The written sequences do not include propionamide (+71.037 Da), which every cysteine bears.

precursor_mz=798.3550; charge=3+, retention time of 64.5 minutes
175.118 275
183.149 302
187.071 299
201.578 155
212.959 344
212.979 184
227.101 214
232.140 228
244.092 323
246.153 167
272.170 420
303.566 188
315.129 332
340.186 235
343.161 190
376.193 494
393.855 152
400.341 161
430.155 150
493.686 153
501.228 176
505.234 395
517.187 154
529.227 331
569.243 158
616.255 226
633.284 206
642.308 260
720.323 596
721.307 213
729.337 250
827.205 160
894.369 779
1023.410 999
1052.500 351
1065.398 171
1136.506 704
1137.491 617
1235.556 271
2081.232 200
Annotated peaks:
mz,ion
175.118,y1 +R
232.140,y2 +G
376.193,y4 +GS
505.234,y5 +E
633.284,y6 +Q
720.323,y7 +S
894.369,y8 +C
1023.410,y9 +E
1136.506,y10 +L
1235.556,y11 +V
187.071,b2 +GE
315.129,b3 +Q
430.155,b4 +D
529.227,b5 +V
642.308,b6 +I
729.337,b7 +S
501.228,a5
244.092,int(QD)
343.161,int(QDV)
Proposed peptide: GEQDVISDGEQVLECSQEGSGR
Posterior probability: 0.99
Formula: C94H153N29O42S; Monoisotopic mass: 2392.0449 Da; Error: -0.7 ppm; Backbone bonds with an ion: 16 of 21; Stretches of unproven order: G1-E2, D8-Q11, G19-S20

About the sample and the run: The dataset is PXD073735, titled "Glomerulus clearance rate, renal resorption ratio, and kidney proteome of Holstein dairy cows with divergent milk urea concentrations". This one is from Bos taurus. Conditions of this sample: strain: German Holstein; material: kidney cortex and medulla; medium: total mixed ration, 15% crude protein. The digestion used trypsin. Instrument of acquisition: Q Exactive HF.